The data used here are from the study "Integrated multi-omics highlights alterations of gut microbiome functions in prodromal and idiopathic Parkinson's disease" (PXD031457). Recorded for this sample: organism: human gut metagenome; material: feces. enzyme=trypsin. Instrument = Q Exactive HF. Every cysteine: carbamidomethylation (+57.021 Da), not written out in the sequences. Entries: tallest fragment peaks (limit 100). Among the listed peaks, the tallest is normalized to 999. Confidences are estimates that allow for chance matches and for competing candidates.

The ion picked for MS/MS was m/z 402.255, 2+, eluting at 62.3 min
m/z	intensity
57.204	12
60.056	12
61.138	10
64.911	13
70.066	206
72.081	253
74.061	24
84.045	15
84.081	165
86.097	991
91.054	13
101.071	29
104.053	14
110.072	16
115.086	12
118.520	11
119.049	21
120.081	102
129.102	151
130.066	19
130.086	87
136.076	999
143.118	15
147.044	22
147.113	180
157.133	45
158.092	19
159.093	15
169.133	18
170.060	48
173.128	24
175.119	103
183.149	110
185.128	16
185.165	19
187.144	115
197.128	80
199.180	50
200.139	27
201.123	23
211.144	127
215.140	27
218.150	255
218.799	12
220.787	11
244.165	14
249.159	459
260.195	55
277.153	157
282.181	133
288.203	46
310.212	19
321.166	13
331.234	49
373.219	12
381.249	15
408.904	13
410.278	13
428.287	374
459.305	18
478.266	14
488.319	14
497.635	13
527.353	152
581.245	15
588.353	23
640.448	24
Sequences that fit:
1) YIVPIAK, probability 99%
Calculated mass: 802.4953 Da
Backbone bonds with an ion: 5 of 6
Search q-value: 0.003
Precursor neutral mass: 802.495 Da
Ions assigned:
- Imm-Y, 136.076
- Imm-L/I, 86.097
- a2, 249.159
- y4, 428.287
- y2, 218.150
- Imm-V, 72.081
- Imm-P, 70.066
- y1, 147.113
- Imm-K-NH3, 84.081
- b2, 277.153
- y5, 527.353
- y1-H2O, 129.102
- internal PIA, 282.181
- internal PI, 211.144
- internal PI-CO, 183.149
- y1-NH3, 130.086
- internal VP, 197.128
- y3, 331.234
- internal IA-CO, 157.133
- y2-H2O, 200.139
- y2-NH3, 201.123
- internal IVP, 310.212
- internal VP-CO, 169.133
- internal IA, 185.128
- internal VPIA, 381.249
- y4-H2O, 410.278